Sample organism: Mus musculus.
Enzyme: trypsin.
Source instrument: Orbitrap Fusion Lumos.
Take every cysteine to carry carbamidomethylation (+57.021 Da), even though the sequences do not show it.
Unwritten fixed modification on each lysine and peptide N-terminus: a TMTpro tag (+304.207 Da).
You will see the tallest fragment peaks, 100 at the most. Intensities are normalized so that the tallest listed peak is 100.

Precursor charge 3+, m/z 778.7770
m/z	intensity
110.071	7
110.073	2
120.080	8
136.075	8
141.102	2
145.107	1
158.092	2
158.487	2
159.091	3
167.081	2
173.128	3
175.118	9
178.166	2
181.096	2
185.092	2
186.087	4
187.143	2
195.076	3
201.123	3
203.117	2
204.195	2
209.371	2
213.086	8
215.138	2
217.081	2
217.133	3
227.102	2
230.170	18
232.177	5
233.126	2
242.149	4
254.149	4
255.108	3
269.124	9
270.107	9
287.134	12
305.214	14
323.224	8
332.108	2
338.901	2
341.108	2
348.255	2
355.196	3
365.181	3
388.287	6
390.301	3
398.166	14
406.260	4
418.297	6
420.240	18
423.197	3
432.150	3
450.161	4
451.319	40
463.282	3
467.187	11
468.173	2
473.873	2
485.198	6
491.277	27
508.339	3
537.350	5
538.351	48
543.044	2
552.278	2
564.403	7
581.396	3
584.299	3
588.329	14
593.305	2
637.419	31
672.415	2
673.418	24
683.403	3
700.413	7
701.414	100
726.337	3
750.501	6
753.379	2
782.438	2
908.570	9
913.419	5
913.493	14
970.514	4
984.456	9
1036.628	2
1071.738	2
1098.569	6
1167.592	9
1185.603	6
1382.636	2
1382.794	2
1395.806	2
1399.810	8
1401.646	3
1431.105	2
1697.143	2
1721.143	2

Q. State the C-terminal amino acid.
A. K, lysine.

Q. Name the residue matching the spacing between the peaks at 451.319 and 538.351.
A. Delta = 87.032; match: serine (S) (residue mass 87.032).

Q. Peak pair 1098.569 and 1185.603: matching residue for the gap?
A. Gap of 87.034 observed, consistent with residue mass 87.032 for serine (S).

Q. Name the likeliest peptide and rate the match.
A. DAPLPDGQSLQGTLVSK
Confidence: 99%

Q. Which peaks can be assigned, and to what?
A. 158.092 [int(GQ-CO)], 173.128 [int(SL-CO)], 185.092 [int(PD-CO)], 186.087 [int(GQ)], 187.143 [int(TL-CO)], 201.123 [int(SL)], 213.086 [int(PD)], 215.138 [int(TL)], 242.149 [int(LQ)], 269.124 [int(QGT-H2O)], 270.107 [int(PDG)], 287.134 [int(QGT)], 305.214 [whole tag], 398.166 [int(PDGQ)], 420.240 [b1], 451.319 [y1], 463.282 [a2], 485.198 [int(PDGQS)], 491.277 [b2], 538.351 [y2], 588.329 [b3], 637.419 [y3], 673.418 [a4], 683.403 [b4-H2O], 701.414 [b4], 750.501 [y4], 908.570 [y6], 913.493 [b6], 970.514 [b7], 1036.628 [y7], 1098.569 [b8], 1167.592 [b9-H2O], 1185.603 [b9]